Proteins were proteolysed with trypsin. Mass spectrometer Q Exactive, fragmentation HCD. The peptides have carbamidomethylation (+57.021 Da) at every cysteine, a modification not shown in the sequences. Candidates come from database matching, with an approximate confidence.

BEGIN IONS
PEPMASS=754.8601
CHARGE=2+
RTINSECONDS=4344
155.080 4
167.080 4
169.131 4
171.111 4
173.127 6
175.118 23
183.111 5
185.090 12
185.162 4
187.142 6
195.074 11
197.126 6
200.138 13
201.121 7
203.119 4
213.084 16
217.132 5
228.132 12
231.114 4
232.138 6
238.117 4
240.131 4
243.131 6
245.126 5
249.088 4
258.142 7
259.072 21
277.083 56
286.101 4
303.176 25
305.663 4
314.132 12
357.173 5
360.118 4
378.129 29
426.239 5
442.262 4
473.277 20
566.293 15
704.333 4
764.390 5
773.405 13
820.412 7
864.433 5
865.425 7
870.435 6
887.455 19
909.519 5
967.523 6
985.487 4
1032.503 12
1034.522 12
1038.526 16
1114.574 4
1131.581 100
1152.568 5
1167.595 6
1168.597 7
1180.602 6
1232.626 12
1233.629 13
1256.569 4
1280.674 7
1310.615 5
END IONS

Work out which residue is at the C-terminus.
Arginine, i.e. R.

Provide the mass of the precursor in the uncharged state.
M = (m/z − 1.00728) × 2 = 1507.706 Da.

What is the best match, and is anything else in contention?
- M[+15.9949]ETPFNSNVGIAGR [very high]

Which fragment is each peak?
171.111 [internal GI]; 175.118 [y_1]; 213.084 [b_2-CH4SO]; 217.132 [internal PF-CO]; 232.138 [y_2]; 245.126 [internal PF]; 249.088 [a_2]; 259.072 [b_2-H2O]; 277.083 [b_2]; 303.176 [y_3]; 314.132 [b_3-CH4SO]; 360.118 [b_3-H2O]; 378.129 [b_3]; 473.277 [y_5]; 566.293 [y_11^2+]; 870.435 [y_9-NH3]; 887.455 [y_9]; 1034.522 [y_10]; 1131.581 [y_11]; 1232.626 [y_12]; 1233.629 [y_12 13C]

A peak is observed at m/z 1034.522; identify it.
m/z 1034.522 is identified as y_10, representing the last 10 residues (FNSNVGIAGR), charge 1+.

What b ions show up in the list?
b2 and b3.

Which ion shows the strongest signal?
Peak at m/z 1131.581, assigned y_11: the last 11 residues (PFNSNVGIAGR), charge 1+.

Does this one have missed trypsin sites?
No missed sites.